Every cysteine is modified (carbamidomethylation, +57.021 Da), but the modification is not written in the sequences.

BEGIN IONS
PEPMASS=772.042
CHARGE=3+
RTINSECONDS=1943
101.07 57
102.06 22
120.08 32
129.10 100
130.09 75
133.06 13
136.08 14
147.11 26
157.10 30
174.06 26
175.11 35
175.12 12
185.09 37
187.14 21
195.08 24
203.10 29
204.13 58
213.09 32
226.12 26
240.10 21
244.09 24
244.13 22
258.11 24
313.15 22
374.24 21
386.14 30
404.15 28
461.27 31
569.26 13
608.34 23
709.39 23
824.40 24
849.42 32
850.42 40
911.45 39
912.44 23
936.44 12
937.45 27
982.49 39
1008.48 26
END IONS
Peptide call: TTQETIDKTAN[Deamidated]QASDTFSGIGK - weak, 55%; TTQETIDKTANQ[Deamidated]ASDTFSGIGK - very weak, 25%; TTQETIDKTANQASDTFSGIGK picked at isotope +1 - very weak, 5%
From protein: Adipogenesis regulatory factor (ADIRF, Q15847)
Protein's organism: Homo sapiens
Measured neutral mass: 2313.104 Da
Matched peaks for the first candidate: 147.11 = y1, 204.13 = y2, 374.24 = y4, 461.27 = y5, 608.34 = y6, 709.39 = y7, 911.45 = y9, 982.49 = y10, 203.10 = b2, 129.10 = y1-18, 130.09 = y1-17, 185.09 = b2-18, 313.15 = b3-18, 175.11 = a2, 240.10 = internal QE-18, 244.09 = internal N[Deamidated]Q, 244.13 = internal DK, 258.11 = internal QE, 101.07 = Q immonium, 102.06 = E immonium, 120.08 = F immonium

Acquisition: The sample under study is from Homo sapiens. Proteins were subjected to digestion with trypsin. Fragmentation used: HCD.